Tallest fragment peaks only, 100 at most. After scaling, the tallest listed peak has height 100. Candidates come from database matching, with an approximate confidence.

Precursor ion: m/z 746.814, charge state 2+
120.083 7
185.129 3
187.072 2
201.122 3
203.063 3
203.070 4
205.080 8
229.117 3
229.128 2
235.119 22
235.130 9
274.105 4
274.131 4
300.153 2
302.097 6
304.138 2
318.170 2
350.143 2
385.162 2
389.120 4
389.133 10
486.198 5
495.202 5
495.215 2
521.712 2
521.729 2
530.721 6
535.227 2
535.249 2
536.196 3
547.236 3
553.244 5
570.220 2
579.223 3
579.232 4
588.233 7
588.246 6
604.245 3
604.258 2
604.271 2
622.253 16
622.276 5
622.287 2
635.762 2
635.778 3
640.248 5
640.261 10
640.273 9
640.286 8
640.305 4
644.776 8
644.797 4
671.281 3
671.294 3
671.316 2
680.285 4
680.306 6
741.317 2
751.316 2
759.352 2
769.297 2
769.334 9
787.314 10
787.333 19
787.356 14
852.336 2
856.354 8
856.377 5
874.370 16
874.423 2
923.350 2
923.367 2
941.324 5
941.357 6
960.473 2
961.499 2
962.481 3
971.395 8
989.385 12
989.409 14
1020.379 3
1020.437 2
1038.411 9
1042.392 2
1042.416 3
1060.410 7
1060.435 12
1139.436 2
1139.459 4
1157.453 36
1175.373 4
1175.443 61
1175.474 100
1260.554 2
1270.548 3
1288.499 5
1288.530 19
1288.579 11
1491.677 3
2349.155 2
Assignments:
205.080 → y2
318.170 → y3
235.119 → b2
553.244 → b6
640.273 → b7
787.333 → b8
874.370 → b9
989.385 → b10
495.202 → b10^2+
1060.435 → b11
530.721 → b11^2+
1175.474 → b12
588.233 → b12^2+
1288.530 → b13
644.776 → b13^2+
680.285 → b14^2+
187.072 → y2-H2O
300.153 → y3-H2O
304.138 → b3-H2O
535.227 → b6-H2O
622.253 → b7-H2O
769.334 → b8-H2O
385.162 → b8-H2O^2+
856.354 → b9-H2O
971.395 → b10-H2O
486.198 → b10-H2O^2+
1042.416 → b11-H2O
521.712 → b11-H2O^2+
1157.453 → b12-H2O
579.232 → b12-H2O^2+
1270.548 → b13-H2O
635.778 → b13-H2O^2+
671.294 → b14-H2O^2+
759.352 → a8
1260.554 → a13
185.129 → internal LA
201.122 → internal DL-CO
203.063 → internal SD
229.117 → internal DL
274.105 → internal SDA
302.097 → internal DAD
389.133 → internal SDAD
120.083 → imm F
Peptide: HPSSSGSFSDADLAD
Estimated probability: 0.99
Alternative assignments: none
PTMs: none | Formula: C61H89N17O27 | Theoretical neutral mass: 1491.6114 Da | Matched intensity: 58% | Backbone bonds with an ion: 10 of 14 | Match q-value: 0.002 | Order not shown by the fragments: H1-P2, S3-G6

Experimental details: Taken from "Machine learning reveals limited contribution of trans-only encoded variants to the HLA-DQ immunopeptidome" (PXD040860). This sample is of Homo sapiens origin. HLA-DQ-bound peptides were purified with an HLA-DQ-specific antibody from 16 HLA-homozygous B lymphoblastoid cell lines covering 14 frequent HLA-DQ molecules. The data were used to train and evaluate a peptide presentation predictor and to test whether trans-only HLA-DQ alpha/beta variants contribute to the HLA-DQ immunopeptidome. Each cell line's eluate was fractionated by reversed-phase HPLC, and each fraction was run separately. The peptides under study were measured in the absence of a protease digestion step. Recorded on TripleTOF 5600.